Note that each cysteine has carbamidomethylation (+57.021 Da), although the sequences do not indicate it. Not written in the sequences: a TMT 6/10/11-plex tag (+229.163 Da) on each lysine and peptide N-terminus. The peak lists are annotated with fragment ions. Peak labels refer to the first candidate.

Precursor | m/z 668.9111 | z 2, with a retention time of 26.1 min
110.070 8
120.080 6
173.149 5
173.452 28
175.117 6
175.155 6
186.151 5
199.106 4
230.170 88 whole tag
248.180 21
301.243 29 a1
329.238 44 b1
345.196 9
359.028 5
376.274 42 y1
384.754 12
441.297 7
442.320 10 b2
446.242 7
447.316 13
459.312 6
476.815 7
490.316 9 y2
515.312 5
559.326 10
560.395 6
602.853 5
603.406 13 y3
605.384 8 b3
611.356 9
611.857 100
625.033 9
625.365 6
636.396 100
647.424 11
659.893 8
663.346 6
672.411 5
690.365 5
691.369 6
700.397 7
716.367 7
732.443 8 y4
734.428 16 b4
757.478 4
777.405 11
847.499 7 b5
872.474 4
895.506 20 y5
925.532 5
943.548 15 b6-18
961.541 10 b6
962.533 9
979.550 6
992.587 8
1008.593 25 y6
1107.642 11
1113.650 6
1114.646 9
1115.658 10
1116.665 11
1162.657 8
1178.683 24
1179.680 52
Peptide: VIYELNK
Reliability: 90%
Competing matches: none found
Matched intensity: 35%
Cleavages seen: 6 of 6
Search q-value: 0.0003
Protein: THO complex subunit 7B (THO7B, Q9M8T6)
Location: 165-171
Protein's organism: Arabidopsis thaliana
Measured neutral mass: 1335.808 Da
Order not shown by the fragments: none

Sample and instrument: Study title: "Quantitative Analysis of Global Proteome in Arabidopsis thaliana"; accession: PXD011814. The sample under study is from Arabidopsis thaliana. Sample details: material: seedling. Digestion protease: trypsin. Note that the data were acquired on Q Exactive with HCD fragmentation.